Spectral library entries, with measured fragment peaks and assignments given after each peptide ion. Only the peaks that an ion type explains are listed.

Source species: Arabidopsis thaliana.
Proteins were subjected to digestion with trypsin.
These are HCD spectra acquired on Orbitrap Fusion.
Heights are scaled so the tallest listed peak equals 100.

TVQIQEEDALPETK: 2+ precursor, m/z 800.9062
101.070, 18% <immonium Q>
129.102, 11% <y1-H2O>
130.086, 6% <y1-NH3>
147.112, 9% <y1>
173.128, 44% <a2>
201.123, 17% <b2>
214.155, 12% <QI-CO internal>
227.103, 5% <PE internal>
242.150, 8% <QI internal>
248.161, 21% <y2>
328.151, 8% <PET internal>
329.182, 49% <b3>
442.268, 7% <b4>
445.157, 5% <EEDA internal>
456.243, 8% <y4-H2O>
474.256, 100% <y4>
587.342, 12% <y5>
658.378, 12% <y6>
691.844, 24% <y12-H2O++>
902.449, 17% <y8>
1031.492, 16% <y9>
1142.528, 15% <y10-NH3>
1159.545, 22% <y10>
1272.633, 20% <y11>
Confidence: 99%

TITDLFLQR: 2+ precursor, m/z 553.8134
84.044, 1% <immonium Q-NH3>
86.096, 12% <immonium L/I>
101.071, 6% <immonium Q>
120.080, 3% <immonium F>
175.119, 7% <y1>
187.144, 100% <a2>
215.139, 18% <b2>
217.082, 4% <TD internal>
261.160, 1% <LF internal>
286.151, 3% <y2-NH3>
303.177, 4% <y2>
316.187, 2% <b3>
330.166, 4% <ITD internal>
399.235, 2% <y3-NH3>
413.203, 3% <b4-H2O>
416.261, 8% <y3>
431.216, 2% <b4>
477.234, 2% <TDLF internal>
489.269, 2% <DLFL internal>
544.809, 6% <p-H2O++>
563.329, 17% <y4>
676.412, 27% <y5>
791.438, 16% <y6>
874.470, 2% <y7-H2O>
875.460, 2% <y7-NH3>
892.484, 82% <y7>
Confidence: 99%

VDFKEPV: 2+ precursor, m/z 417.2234
84.081, 21% <immonium K-NH3>
118.086, 26% <y1>
120.081, 29% <immonium F>
187.108, 49% <a2>
215.103, 31% <b2>
215.139, 92% <y2>
326.172, 13% <y3-H2O>
344.182, 6% <y3>
387.204, 15% <FKE-H2O internal>
391.198, 19% <DFK internal>
405.214, 60% <FKE internal>
472.275, 11% <y4>
520.241, 100% <DFKE internal>
734.373, 6% <y6>
Confidence: 99%